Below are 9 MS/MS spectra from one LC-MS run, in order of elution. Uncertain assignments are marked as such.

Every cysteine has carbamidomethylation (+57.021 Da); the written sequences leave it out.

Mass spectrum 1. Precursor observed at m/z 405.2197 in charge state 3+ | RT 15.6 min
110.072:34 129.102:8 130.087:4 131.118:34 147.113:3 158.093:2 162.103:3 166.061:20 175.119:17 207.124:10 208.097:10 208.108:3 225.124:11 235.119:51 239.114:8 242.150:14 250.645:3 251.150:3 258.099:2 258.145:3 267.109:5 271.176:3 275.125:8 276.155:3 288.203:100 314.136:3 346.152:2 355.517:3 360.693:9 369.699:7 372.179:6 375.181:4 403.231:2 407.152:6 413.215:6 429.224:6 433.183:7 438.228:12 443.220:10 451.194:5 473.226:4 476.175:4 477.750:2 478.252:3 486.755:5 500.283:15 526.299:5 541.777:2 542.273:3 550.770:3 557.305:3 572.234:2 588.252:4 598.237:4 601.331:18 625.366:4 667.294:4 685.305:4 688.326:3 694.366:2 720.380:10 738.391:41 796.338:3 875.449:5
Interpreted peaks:
- y2, 288.203
- int PH, 235.119
- y6, 738.391
- H immonium, 110.072
- y5, 601.331
- y1, 175.119
- y4, 500.283
- b2, 242.150
- y7++, 438.228
- b2-NH3, 225.124
- int PH-CO, 207.124
- y6-H2O, 720.380
- y6-H2O++, 360.693
- int HT, 239.114
- int HH, 275.125
- y6++, 369.699
- y7-H2O++, 429.224
- int PHH, 372.179
- y8++, 486.755
- y7, 875.449
- int HTPD, 451.194
- int PHHTPD, 685.305
- int PHHT, 473.226
- y9-NH3++, 542.273
- y4++, 250.645
- y2-NH3, 271.176
- int TPD, 314.136
- y1-NH3, 158.093
- y9-H2O++, 541.777
- y8-H2O++, 477.750
- y3, 403.231
Likeliest peptide: IQPHHTPDLR (almost certain)

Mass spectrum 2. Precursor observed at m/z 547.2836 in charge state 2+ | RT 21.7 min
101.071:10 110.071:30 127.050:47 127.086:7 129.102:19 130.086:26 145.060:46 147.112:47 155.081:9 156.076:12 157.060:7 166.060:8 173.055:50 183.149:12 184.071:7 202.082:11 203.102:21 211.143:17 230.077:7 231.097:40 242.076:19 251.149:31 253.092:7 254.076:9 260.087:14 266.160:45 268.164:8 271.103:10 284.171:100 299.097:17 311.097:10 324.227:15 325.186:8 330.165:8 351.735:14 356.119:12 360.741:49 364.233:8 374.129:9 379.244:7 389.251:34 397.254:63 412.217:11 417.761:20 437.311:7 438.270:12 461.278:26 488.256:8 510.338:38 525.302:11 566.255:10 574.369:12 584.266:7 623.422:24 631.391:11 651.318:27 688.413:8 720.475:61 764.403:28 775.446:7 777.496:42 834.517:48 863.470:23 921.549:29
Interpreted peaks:
- b2, 231.097
- y6, 764.403
- y5, 651.318
- y7, 863.470
- a2, 203.102
- Q immonium, 101.071
- y4, 488.256
- b3, 330.165
Likeliest peptide: TEVLYNAQR (more likely than not)

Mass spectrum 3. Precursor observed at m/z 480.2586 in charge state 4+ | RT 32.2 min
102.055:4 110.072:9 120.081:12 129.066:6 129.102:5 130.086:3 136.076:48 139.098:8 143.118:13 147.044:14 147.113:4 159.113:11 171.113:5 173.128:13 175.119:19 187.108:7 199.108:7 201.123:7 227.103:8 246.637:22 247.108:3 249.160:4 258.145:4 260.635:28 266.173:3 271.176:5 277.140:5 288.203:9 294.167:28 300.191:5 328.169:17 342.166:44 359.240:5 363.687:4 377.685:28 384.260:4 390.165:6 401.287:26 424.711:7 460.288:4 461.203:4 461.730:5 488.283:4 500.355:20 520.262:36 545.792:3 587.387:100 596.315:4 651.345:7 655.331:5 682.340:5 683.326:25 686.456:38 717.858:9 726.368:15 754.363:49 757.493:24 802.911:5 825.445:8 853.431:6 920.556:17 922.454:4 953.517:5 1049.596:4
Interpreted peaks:
- y1, 175.119
- a2, 173.128
- H immonium, 110.072
- y13++, 717.858
- y2, 288.203
- b2, 201.123
- y12++, 682.340
- y2-NH3, 271.176
- y3, 359.240
- y8, 953.517
- y15++, 802.911
- E immonium, 102.055
- y10++, 596.315
- y4, 460.288
- y9++, 545.792
Likeliest peptide: LSLGLAGDTHQEVHTALR (highly likely)

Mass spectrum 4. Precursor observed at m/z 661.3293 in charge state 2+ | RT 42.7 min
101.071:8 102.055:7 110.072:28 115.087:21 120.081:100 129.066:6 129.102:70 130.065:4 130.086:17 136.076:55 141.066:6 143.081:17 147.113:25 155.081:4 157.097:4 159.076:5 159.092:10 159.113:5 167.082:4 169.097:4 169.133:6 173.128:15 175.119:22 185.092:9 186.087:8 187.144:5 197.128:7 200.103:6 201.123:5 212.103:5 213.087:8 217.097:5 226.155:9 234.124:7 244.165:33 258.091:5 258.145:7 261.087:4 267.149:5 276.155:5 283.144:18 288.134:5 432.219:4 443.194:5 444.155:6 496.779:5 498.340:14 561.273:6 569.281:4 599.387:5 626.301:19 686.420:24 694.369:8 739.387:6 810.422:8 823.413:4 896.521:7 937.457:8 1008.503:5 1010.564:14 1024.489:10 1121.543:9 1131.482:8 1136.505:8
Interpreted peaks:
- F immonium, 120.081
- y1, 175.119
- a2, 173.128
- y8, 1024.489
- y9, 1121.543
- y5, 694.369
- y7, 937.457
- E immonium, 102.055
- y9++, 561.273
- b2, 201.123
- y6, 823.413
Likeliest peptide: SIPSNEFLCVR (highly likely)

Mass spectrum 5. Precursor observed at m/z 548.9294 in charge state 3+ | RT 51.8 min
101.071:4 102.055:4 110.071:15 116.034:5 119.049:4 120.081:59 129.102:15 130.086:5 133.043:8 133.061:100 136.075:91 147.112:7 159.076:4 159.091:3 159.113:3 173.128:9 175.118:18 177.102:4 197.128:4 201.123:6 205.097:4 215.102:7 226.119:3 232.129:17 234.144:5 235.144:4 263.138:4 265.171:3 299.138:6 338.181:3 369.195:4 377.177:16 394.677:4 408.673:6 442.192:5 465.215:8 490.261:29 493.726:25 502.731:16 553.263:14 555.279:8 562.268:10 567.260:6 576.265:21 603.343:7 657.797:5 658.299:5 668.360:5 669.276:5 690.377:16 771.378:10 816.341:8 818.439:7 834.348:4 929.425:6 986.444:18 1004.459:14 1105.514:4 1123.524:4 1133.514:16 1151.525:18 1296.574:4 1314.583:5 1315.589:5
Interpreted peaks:
- y1, 133.061
- Y immonium, 136.075
- F immonium, 120.081
- b9-H2O++, 493.726
- b10++, 576.265
- b9-H2O, 986.444
- b10, 1151.525
- y2, 232.129
- b9++, 502.731
- b10-H2O, 1133.514
- H immonium, 110.071
- b9, 1004.459
- b8-H2O++, 465.215
- b7-H2O, 816.341
- y2-NH3, 215.102
- b10-H2O++, 567.260
- b8-H2O, 929.425
- b7-H2O++, 408.673
- b11++ iso1, 658.299
- b11++, 657.797
- b11 iso1, 1315.589
- b6-H2O, 669.276
- b11, 1314.583
- y1-NH3, 116.034
- int YV-CO, 235.144
- int YV, 263.138
- a1, 102.055
- b11-H2O, 1296.574
- a10, 1123.524
- int GF, 205.097
- b7, 834.348
- int GF-CO, 177.102
Likeliest peptide: EPAHHDFLGFYVVN (highly likely)

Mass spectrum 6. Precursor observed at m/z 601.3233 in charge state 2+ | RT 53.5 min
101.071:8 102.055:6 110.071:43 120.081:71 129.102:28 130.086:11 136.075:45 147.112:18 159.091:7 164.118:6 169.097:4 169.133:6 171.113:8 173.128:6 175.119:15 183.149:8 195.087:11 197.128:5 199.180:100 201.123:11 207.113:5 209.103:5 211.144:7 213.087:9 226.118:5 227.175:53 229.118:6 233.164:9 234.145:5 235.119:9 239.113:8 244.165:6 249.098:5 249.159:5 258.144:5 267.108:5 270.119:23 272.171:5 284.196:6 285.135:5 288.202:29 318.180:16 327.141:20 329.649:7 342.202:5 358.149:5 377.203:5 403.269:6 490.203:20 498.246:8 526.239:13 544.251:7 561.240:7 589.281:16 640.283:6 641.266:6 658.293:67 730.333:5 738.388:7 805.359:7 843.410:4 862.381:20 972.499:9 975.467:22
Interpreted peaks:
- a2, 199.180
- F immonium, 120.081
- y6, 658.293
- b2, 227.175
- Y immonium, 136.075
- H immonium, 110.071
- y2, 270.119
- y9, 975.467
- y3, 327.141
- y4, 490.203
- y8, 862.381
- int IGF, 318.180
- int PAYGH, 526.239
- int GH, 195.087
- int IG, 171.113
- y7, 805.359
- y5, 561.240
- y6++, 329.649
- y6-NH3, 641.266
- int IIG, 284.196
- int YGH, 358.149
- int PA, 169.097
Likeliest peptide: LIIGFPAYGHN (almost certain)

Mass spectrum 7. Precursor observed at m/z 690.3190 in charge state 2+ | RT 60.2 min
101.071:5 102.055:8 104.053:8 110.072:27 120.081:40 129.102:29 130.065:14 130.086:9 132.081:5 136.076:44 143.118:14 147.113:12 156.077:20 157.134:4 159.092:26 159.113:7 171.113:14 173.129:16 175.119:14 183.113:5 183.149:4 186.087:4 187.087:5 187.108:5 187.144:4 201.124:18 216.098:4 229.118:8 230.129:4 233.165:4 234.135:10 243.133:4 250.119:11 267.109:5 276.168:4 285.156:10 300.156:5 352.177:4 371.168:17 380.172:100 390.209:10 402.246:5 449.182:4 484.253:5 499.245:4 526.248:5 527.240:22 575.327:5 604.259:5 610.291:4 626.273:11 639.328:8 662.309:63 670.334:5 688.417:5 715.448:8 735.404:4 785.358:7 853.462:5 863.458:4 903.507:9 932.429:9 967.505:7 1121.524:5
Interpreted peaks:
- Y immonium, 136.076
- F immonium, 120.081
- H immonium, 110.072
- W immonium, 159.092
- y1, 156.077
- y3, 371.168
- a2, 143.118
- b2, 171.113
- b3, 285.156
- y7, 932.429
- y6, 785.358
- y5, 670.334
- Q immonium, 101.071
- y4, 484.253
- y2-NH3, 267.109
- int FDW, 449.182
Likeliest peptide: VANYFDWISQH (almost certain)

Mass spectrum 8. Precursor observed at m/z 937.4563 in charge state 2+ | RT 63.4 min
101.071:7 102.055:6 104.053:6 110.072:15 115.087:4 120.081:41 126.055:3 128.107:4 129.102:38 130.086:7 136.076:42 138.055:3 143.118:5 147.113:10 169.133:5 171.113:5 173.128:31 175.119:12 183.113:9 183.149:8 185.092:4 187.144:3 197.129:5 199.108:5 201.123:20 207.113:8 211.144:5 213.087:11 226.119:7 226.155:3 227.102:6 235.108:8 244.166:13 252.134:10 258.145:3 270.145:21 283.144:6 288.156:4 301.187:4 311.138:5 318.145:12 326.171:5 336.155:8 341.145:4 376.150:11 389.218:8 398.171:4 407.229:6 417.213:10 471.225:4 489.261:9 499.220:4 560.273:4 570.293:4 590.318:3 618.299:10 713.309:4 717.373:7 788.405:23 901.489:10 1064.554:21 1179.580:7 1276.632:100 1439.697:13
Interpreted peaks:
- y10, 1276.632
- Y immonium, 136.076
- F immonium, 120.081
- a2, 173.128
- y6, 788.405
- b3-H2O, 270.145
- y8, 1064.554
- b2, 201.123
- y11, 1439.697
- int TSF-H2O, 318.145
- y1, 175.119
- int PD, 213.087
- int YPD, 376.150
- y7, 901.489
- b4-H2O, 417.213
- y4, 618.299
- y3, 489.261
- b2-H2O, 183.113
- int TSF, 336.155
- int SF-CO, 207.113
- int SF, 235.108
- Q immonium, 101.071
- y9, 1179.580
- y5, 717.373
- int FY-CO, 283.144
- E immonium, 102.055
- int AV, 171.113
- int AV-CO, 143.118
- int FY, 311.138
- int PDYIA, 560.273
- b3, 288.156
- int SFY, 398.171
- int TSFY, 499.220
- int PD-CO, 185.092
Likeliest peptide: VTSFYPDYIAVEWQR (almost certain)

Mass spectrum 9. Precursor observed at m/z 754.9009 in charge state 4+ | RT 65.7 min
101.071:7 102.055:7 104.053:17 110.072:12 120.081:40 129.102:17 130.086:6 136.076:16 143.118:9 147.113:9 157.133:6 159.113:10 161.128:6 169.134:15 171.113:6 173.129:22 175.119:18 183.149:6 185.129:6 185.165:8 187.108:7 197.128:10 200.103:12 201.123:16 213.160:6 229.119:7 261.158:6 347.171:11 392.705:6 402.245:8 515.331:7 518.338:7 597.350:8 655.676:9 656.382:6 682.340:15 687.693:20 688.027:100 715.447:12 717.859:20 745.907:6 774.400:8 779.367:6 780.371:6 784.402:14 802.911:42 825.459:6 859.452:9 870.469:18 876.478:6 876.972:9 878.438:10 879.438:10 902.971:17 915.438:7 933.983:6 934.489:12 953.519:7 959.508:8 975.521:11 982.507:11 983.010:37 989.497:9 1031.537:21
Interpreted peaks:
- y15++, 802.911
- y13++, 717.859
- y1, 175.119
- y17++, 902.971
- M immonium, 104.053
- y12++, 682.340
- H immonium, 110.072
- y16++, 859.452
- y14++, 774.400
- y18++, 959.508
- y5, 597.350
- E immonium, 102.055
- y8, 953.519
- Q immonium, 101.071
- a2, 157.133
- b2, 185.129
- y7, 825.459
Likeliest peptide: LAPVGVSAAMAMLSLGLAGDTHQEVHTALR (highly likely)

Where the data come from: Enzyme: trypsin. The data come from Q Exactive HF-X.